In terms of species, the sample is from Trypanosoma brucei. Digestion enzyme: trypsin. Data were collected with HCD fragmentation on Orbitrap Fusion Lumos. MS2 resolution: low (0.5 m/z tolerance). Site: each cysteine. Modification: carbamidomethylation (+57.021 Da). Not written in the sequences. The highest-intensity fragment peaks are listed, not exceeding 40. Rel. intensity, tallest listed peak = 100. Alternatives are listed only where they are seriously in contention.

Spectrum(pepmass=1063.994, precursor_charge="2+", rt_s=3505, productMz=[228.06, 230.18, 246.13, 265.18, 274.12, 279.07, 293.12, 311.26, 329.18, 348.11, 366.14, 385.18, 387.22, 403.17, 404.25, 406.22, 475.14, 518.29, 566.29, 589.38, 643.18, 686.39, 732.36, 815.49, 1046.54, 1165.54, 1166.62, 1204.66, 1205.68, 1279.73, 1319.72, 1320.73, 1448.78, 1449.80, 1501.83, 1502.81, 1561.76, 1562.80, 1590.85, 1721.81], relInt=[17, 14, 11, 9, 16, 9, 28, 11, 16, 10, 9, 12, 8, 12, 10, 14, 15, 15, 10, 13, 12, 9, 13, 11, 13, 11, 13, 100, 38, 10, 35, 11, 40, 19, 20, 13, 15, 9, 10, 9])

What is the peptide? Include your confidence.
{"YELCIEDPYEENLNLGR": "very strong"}

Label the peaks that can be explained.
{"265.18": "a2", "293.12": "b2", "406.22": "b3", "566.29": "b4", "686.39": "y6", "815.49": "y7", "1165.54": "b9-H2O", "1204.66": "y10", "1205.68": "y10 iso1", "1319.72": "y11", "1320.73": "y11 iso1", "1448.78": "y12", "1449.80": "y12 iso1", "1561.76": "y13", "1562.80": "y13 iso1", "1721.81": "y14"}